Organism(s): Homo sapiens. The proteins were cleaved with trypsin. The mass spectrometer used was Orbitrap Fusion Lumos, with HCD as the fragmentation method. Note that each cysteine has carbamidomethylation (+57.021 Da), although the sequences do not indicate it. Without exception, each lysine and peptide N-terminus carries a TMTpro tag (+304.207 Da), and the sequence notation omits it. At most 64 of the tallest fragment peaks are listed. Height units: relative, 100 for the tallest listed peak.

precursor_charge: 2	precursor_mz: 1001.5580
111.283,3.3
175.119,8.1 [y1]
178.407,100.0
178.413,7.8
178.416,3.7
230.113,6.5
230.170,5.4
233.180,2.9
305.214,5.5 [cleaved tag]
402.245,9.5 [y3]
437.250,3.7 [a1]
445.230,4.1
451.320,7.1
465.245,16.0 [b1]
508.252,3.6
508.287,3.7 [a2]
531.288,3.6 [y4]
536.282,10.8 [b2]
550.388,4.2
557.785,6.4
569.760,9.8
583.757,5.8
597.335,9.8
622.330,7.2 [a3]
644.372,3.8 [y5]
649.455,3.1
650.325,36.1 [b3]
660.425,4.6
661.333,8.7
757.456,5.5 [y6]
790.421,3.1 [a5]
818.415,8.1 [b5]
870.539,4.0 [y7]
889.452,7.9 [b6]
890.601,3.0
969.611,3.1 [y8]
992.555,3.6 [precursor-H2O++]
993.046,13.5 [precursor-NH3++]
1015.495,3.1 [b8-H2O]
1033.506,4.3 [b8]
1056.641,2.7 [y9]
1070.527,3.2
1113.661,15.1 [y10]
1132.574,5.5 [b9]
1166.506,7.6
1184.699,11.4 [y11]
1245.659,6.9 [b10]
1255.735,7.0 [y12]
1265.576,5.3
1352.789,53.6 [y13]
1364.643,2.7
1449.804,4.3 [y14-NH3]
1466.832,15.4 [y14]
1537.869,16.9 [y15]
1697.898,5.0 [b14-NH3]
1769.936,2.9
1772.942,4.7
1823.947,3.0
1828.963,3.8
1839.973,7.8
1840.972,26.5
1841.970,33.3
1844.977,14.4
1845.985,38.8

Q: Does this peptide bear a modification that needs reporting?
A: No reportable modification.

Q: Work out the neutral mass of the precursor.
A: Computed: 2001.101 Da. Method: (m/z − 1.00728) × 2.

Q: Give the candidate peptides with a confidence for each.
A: CANPAAGSVILLENLR (confidence 99%)

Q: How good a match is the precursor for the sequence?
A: Using the theoretical m/z of 1001.5574, one obtains an error of +0.6 ppm.

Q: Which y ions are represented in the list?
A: y1, y3, y4, y5, y6, y7, y8, y9, y10, y11, y12, y13, y14 and y15.

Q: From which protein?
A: Phosphoglycerate kinase 1 (PGK1, P00558), residues 108 to 123.